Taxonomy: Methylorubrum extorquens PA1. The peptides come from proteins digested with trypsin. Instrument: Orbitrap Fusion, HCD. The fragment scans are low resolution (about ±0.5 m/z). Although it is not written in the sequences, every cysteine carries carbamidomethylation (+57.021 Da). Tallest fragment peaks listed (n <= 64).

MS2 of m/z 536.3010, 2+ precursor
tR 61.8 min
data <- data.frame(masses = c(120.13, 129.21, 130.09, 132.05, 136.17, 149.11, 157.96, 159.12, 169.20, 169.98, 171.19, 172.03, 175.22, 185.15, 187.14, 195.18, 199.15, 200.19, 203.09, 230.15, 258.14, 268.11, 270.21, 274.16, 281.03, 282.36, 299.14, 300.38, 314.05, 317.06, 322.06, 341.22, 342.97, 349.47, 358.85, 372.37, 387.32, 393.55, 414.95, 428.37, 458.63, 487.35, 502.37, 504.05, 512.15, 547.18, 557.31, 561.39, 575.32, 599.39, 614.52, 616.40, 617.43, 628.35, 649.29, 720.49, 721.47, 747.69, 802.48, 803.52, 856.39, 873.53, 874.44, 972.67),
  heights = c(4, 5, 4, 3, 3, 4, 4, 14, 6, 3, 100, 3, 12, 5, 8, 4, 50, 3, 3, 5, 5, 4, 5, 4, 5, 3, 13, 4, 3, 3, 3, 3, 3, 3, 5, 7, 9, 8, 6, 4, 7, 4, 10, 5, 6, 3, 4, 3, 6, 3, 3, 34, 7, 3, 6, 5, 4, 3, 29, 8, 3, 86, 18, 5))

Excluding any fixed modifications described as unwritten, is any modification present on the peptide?
Nope.

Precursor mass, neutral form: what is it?
Result 1070.587 Da; calc: (m/z − 1.00728) × 2.

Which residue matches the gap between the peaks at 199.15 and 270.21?
The observed gap, 71.06, agrees with the residue mass of alanine (A), 71.04.

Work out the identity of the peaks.
m/z 171.19: a2
m/z 873.53: y7
m/z 199.15: b2
m/z 616.40: y5
m/z 802.48: y6
m/z 874.44: y7 iso1
m/z 159.12: imm. W
m/z 175.22: y1
m/z 502.37: y4
m/z 387.32: y3
m/z 803.52: y6 iso1
m/z 617.43: y5 iso1
m/z 270.21: b3
m/z 972.67: y8
m/z 274.16: y2
m/z 599.39: y5-17

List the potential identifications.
{"VVAWNDLVR": "confident"}

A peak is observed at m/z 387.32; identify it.
m/z 387.32 is identified as y3, representing the last 3 residues (LVR), charge 1+.